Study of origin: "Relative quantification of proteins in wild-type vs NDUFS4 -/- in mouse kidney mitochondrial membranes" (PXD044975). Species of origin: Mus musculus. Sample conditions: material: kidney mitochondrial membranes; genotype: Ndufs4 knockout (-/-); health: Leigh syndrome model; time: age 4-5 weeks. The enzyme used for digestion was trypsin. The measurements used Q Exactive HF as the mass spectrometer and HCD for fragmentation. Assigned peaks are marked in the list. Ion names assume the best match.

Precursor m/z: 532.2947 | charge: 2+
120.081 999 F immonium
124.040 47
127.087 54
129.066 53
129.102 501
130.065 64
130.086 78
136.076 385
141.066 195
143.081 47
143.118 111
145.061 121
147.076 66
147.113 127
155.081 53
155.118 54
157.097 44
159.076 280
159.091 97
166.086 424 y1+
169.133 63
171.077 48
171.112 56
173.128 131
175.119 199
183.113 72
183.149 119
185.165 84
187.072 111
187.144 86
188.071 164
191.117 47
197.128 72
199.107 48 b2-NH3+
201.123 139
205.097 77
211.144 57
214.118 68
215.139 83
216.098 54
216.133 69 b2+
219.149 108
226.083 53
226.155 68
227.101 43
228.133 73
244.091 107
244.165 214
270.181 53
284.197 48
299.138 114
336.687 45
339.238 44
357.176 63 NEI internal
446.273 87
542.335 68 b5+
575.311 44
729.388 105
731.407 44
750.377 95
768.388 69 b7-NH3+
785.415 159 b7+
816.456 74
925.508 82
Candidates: {"SKINVNEIF": 0.60}